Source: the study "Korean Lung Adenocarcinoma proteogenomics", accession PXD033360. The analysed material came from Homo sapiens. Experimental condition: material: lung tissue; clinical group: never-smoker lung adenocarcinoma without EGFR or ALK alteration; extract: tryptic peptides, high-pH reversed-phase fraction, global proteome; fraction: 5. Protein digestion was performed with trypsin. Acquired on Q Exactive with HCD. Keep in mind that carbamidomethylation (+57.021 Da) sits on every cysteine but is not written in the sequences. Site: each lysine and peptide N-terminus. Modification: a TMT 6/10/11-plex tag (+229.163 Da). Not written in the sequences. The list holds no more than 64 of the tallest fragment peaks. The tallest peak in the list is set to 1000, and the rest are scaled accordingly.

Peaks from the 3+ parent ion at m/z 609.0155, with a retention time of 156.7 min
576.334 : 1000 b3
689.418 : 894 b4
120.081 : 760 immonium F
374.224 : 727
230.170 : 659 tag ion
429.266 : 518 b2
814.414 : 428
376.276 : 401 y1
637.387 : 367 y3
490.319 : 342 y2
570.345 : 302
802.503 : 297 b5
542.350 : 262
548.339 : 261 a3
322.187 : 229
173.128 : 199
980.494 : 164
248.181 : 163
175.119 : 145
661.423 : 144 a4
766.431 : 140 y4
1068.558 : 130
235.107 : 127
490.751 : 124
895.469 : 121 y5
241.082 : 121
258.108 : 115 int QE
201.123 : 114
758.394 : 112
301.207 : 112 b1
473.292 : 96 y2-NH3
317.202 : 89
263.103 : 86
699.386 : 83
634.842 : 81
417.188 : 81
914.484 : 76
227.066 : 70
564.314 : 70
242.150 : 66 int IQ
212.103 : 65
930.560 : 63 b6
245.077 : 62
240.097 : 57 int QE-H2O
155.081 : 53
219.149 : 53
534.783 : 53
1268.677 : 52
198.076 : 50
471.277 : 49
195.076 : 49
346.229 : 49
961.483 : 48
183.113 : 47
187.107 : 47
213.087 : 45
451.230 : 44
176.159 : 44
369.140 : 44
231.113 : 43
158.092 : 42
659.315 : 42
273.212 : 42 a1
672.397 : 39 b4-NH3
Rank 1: AQFLIQEEFNK
Reliability: 0.99
Chemical formula: C79[13C]8H135N17[15N]2O23 | Theoretical neutral mass: 1824.0187 Da | Precursor mass error: +3.3 ppm | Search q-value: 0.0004 | Neutral mass: 1824.025 Da | Order not fixed by the main ion series: none